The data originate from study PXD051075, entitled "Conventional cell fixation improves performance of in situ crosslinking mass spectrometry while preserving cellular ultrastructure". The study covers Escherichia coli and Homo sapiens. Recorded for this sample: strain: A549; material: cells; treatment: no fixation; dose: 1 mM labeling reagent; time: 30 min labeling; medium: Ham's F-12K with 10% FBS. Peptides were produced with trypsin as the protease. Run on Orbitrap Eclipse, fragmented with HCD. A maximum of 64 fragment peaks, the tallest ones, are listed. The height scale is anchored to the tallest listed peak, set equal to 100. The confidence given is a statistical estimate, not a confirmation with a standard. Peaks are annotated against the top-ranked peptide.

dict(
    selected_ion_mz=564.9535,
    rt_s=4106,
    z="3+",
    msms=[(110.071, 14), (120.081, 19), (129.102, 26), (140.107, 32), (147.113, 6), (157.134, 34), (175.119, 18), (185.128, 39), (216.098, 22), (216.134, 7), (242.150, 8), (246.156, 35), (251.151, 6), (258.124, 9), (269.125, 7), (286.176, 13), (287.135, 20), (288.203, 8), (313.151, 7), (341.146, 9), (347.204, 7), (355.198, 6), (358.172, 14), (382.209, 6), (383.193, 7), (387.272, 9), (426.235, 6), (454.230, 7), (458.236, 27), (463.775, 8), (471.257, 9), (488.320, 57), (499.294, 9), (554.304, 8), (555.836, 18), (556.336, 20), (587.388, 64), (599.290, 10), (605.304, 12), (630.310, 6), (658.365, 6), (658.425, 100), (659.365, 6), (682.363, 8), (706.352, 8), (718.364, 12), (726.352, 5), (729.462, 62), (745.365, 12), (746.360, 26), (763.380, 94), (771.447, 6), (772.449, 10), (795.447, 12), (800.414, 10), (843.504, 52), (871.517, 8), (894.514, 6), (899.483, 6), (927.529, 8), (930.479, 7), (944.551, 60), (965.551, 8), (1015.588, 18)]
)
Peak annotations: 175.119 is y1; 246.156 is y2; 458.236 is y4; 605.304 is y5; 706.352 is y6; 763.380 is y7; 599.290 is b5; 746.360 is b6; 930.479 is b7; 745.365 is y7-H2O; 718.364 is a6; 120.081 is Imm-F
Peptide matches: {"RQQEGFK(+56.03)GTFPDAR": "90%"}
Mods: propionylation on K7
Chemical formula: C74H113N23O23
Bonds covered: 8 of 13
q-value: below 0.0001